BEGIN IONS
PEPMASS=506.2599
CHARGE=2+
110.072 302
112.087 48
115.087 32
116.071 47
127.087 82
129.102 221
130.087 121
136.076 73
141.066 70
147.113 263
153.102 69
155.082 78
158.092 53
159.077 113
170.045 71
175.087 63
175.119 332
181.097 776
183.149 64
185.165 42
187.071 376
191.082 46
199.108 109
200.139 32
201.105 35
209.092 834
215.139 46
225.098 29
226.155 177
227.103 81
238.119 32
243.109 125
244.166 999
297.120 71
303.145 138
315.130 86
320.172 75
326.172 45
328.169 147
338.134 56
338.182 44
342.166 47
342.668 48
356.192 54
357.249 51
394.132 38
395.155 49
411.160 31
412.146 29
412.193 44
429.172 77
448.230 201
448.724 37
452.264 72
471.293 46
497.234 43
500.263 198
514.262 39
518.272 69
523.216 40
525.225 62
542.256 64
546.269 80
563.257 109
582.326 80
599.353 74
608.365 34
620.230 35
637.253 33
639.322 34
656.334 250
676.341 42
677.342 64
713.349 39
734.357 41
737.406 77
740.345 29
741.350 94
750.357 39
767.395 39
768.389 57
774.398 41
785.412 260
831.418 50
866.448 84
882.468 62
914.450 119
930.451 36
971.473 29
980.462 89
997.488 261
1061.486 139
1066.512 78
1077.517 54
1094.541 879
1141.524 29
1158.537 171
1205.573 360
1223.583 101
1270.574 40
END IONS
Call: EPGEQNIPK (98%)
Elemental formula: C43H70N12O16; Mass error: +1.9 ppm; Taxon: Spodoptera frugiperda; Precursor neutral mass: 1010.505 Da
Ions assigned:
y1-H2O 129.102
y1-NH3 130.087
y1 147.113
a2 199.108
b2-H2O 209.092
y2-H2O 226.155
b2 227.103
y2 244.166
int GEQ-H2O 297.120
int GEQ 315.130
int QNI 356.192
y3 357.249
b4-H2O 395.155
int GEQN 429.172
y4 471.293
b5-H2O 523.216
y5-NH3 582.326
y5 599.353
b6-H2O 637.253
y7-NH3 768.389
y7 785.412
y8 882.468

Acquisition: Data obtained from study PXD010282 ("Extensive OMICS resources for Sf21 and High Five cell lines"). The study covers Spodoptera frugiperda and Trichoplusia ni. Sample details: strain: Sf21; material: cells; extract: tryptic peptides, high pH reversed-phase prefractionated; method: MaxQuant Andromeda peak list, HCD FTMS. enzyme=trypsin. Note that fragments of known charge are reported as if singly charged.